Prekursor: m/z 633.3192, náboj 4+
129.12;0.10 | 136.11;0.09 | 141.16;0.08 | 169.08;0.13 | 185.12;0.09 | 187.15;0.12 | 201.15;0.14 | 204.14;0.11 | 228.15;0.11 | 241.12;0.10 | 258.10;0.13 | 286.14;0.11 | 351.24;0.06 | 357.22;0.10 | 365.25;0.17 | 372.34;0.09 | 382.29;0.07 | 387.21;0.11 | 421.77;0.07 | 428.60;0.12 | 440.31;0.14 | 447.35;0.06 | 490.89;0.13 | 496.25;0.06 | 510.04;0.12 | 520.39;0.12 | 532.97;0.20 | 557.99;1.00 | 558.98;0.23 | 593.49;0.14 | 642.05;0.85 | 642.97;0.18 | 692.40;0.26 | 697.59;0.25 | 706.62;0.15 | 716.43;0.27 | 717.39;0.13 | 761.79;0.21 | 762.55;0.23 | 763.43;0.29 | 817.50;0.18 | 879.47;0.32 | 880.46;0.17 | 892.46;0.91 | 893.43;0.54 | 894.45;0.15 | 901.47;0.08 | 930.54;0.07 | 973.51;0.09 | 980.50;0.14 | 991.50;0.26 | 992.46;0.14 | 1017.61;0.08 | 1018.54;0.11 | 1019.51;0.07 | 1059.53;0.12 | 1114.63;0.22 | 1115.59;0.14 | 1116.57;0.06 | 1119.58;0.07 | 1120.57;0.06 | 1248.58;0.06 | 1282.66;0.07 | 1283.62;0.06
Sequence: RSIYGDAEVQEPAPSLTPSRGDGK (prob. 99%)
Chemical formula: C107H172N32O39 | Calculated mass: 2529.2459 Da | Share of listed intensity explained: 64% | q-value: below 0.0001 | Source protein: MISP family member 3 (Misp3, A0A087WQ89) | Protein's organism: Mus musculus | Neutral mass: 2529.248 Da
Explained peaks:
a1 or y1-H2O 129.12
imm Y 136.11
y2-NH3 187.15
y2 204.14
b3 357.22
b7^2 382.29
y13^3 428.60
b9^2 496.25
b4 520.39
y11^2 557.99
y12^2 593.49
y13^2 642.05
b6 692.40
y14-H2O^2 697.59
y14^2 706.62
y7 716.43
y7 iso1 717.39
b7 763.43
y8 817.50
b8 892.46
b8 iso1 893.43
y9 930.54
b9-H2O 973.51
b9 991.50
b9 iso1 992.46
y10 1017.61
y11 1114.63
y11 iso1 1115.59
b10 1119.58
b10 iso1 1120.57
b11 1248.58
y13 1282.66
y13 iso1 1283.62

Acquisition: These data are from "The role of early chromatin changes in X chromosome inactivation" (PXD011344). Sample: Mus musculus. Sample conditions: strain: TX1072 female embryonic stem cell line or derived clone; material: embryonic stem cell nuclear extract; extract: anti-FLAG immunoprecipitation, on-bead digest. Protein cleavage by trypsin. Instrument: Orbitrap Fusion; fragmentation: HCD. Fragment m/z values are accurate only to about 0.5.